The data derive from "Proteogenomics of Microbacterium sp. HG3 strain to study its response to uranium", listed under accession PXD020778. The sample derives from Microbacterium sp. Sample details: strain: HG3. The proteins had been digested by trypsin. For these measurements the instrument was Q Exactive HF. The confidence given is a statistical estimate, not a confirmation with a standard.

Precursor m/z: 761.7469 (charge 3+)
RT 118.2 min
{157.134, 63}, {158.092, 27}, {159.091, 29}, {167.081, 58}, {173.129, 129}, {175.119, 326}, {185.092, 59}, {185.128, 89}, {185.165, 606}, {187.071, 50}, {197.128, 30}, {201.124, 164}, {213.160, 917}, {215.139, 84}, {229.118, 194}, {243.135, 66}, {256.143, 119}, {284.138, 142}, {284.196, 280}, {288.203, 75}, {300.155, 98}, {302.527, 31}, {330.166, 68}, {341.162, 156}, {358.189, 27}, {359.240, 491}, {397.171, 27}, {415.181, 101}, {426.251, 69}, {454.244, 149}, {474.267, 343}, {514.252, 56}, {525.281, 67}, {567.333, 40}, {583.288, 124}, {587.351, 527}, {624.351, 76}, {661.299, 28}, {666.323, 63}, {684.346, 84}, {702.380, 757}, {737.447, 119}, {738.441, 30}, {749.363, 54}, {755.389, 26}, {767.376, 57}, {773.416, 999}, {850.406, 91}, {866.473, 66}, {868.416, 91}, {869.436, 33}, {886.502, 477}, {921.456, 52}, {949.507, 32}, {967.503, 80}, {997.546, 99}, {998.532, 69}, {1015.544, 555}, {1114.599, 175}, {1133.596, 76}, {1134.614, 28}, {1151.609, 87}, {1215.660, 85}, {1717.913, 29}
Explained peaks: 157.134 -> int LA-CO, 158.092 -> y(1)-NH3, 159.091 -> immonium W, 173.129 -> int TV-CO, 175.119 -> y(1), 185.128 -> int LA, 185.165 -> a(2), 187.071 -> int AD, 201.124 -> int TV, 213.160 -> b(2), 215.139 -> int IE-CO, 229.118 -> int VE, 243.135 -> int IE, 256.143 -> int PW-CO, 284.138 -> int PW, 284.196 -> b(3), 288.203 -> y(2), 300.155 -> int GIE, 330.166 -> int TVE, 341.162 -> int PWG, 359.240 -> y(3), 415.181 -> int ADID, 454.244 -> int PWGI, 474.267 -> y(4), 567.333 -> b(5), 583.288 -> int PWGIE, 587.351 -> y(5), 624.351 -> b(6), 702.380 -> y(6), 773.416 -> y(7), 866.473 -> b(8), 886.502 -> y(8), 949.507 -> b(9)-H2O, 1015.544 -> y(9), 1151.609 -> b(11)-H2O, 1215.660 -> y(11)
Leading candidate: VLAPWGIETTTVELADIDALR (high)
PTMs: none
Monoisotopic mass: 2282.2158 Da
Error: +1.3 ppm
Explained intensity: 83%
Stretches of unproven order: V1-L2, P4-W5, I7-E8, T11-V12